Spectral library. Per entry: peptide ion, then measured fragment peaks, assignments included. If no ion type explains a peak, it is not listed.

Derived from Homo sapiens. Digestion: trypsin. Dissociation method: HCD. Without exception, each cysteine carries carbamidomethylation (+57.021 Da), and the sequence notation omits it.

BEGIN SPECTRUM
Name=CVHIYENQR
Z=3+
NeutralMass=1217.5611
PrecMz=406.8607
|mz|abundance|Ion|
|---|---|---|
|102.055|15|imm(E)|
|110.071|54|imm(H)|
|136.076|100|imm(Y)|
|175.119|42|y1|
|286.151|7|y2-NH3|
|303.176|11|y2|
|397.164|43|b3|
|417.220|17|y3|
|471.722|7|y7-NH3++|
|482.252|9|a4|
|510.247|8|b4|
|546.261|16|y4|
|692.298|8|y5-NH3|
|709.324|21|y5|
END SPECTRUM
Confidence: 0.99

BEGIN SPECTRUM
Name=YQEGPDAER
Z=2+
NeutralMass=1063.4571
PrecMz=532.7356
|mz|abundance|Ion|
|---|---|---|
|101.071|3|imm(Q)|
|102.055|2|imm(E)|
|127.087|3|GP-CO internal|
|136.076|100|imm(Y)|
|155.082|5|GP internal|
|158.092|2|y1-NH3|
|175.119|13|y1|
|201.087|2|AE internal|
|213.087|3|PD internal|
|258.108|2|QE internal|
|264.134|3|a2|
|270.108|3|GPD internal|
|275.103|12|b2-NH3|
|292.129|31|b2|
|294.143|3|y5++|
|304.161|4|y2|
|322.652|3|y6++|
|375.198|17|y3|
|404.144|2|b3-NH3|
|421.172|3|b3|
|442.199|10|y8-H2O++|
|490.225|3|y4|
|587.279|11|y5|
|627.273|2|y6-NH3|
|644.299|40|y6|
|755.331|12|y7-H2O|
|773.341|67|y7|
|884.373|18|y8-NH3|
|901.396|5|y8|
END SPECTRUM
Confidence: 0.99

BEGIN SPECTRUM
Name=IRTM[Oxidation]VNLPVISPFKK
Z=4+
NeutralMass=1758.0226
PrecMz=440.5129
|mz|abundance|Ion|
|---|---|---|
|120.081|40|imm(F)|
|129.102|100|y1-H2O|
|130.086|20|y1-NH3|
|147.112|31|y1|
|253.164|9|b2-NH3|
|259.640|15|b4++|
|275.207|18|y2|
|305.859|11|y8+++|
|310.211|9|LPV internal|
|366.198|24|b6++|
|371.240|9|b3|
|373.223|15|PFK internal|
|422.739|19|b7++|
|458.287|50|y8++|
|518.274|40|b4|
|519.335|35|y4|
|589.352|9|a5|
|606.360|39|y5|
|617.345|22|b5|
|667.385|17|b6-CH4SO|
|719.445|50|y6|
|731.384|54|b6|
|818.513|17|y7|
|844.474|18|b7|
|915.557|16|y8|
END SPECTRUM
Confidence: 0.99

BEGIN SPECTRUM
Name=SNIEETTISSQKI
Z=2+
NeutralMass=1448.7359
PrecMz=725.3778
|mz|abundance|Ion|
|---|---|---|
|101.071|7|imm(Q)|
|102.055|7|imm(E)|
|174.087|9|a2|
|185.055|8|b2-NH3|
|202.082|100|b2|
|215.139|14|TI internal|
|243.134|10|IE internal|
|260.196|22|y2|
|287.171|7|a3|
|315.166|17|b3|
|427.183|5|b4-NH3|
|444.207|7|b4|
|475.287|12|y4|
|562.320|33|y5|
|573.253|7|b5|
|675.402|10|y6|
|757.336|5|b7-H2O|
|775.347|5|b7|
|776.453|11|y7|
|877.499|22|y8|
|1006.541|33|y9|
|1117.580|11|y10-H2O|
|1135.582|44|y10|
END SPECTRUM
Confidence: 0.99